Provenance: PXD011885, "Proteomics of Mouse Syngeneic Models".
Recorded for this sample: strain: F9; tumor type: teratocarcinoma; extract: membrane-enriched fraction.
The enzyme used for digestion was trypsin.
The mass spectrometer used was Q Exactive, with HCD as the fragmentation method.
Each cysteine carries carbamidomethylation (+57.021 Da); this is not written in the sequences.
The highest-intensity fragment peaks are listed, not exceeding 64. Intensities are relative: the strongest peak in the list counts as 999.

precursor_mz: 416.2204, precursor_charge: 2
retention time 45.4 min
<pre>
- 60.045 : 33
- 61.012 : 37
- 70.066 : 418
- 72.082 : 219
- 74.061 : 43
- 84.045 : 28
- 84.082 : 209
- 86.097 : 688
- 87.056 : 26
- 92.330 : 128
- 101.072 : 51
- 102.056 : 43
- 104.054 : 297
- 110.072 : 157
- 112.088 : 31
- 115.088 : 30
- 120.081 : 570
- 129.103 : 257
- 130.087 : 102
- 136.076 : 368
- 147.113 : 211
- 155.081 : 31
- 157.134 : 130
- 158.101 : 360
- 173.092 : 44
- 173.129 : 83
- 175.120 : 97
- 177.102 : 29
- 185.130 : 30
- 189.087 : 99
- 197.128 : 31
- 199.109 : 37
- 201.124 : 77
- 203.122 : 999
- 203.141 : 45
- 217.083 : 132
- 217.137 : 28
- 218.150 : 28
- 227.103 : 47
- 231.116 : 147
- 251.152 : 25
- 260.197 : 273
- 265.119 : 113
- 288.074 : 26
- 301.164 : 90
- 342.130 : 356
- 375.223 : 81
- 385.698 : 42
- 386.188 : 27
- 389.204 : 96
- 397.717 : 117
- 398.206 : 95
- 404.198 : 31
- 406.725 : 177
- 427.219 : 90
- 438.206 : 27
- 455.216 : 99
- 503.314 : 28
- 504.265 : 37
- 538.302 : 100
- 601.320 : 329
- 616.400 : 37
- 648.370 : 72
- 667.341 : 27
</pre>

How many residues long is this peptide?
7 residues in total.

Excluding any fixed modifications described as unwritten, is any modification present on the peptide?
Nope.

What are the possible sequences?
MVPEDIK
Assignment confidence: 99%
Alternatives: n/a

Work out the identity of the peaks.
[(70.066, "immonium P"), (72.082, "immonium V"), (84.045, "immonium E-H2O"), (84.082, "immonium K-NH3"), (86.097, "immonium L/I"), (102.056, "immonium E"), (104.054, "immonium M"), (129.103, "y1-H2O"), (130.087, "y1-NH3"), (147.113, "y1"), (197.128, "internal VP"), (199.109, "internal PE-CO"), (203.122, "a2"), (227.103, "internal PE"), (231.116, "b2"), (260.197, "y2"), (301.164, "y5²⁺"), (342.130, "internal PED"), (375.223, "y3"), (455.216, "internal PEDI"), (504.265, "y4"), (601.320, "y5")]

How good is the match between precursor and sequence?
Error +6.6 ppm vs. calculated m/z 416.2177.

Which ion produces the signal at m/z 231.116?
m/z 231.116: b2, the first 2 residues (MV), charge 1+.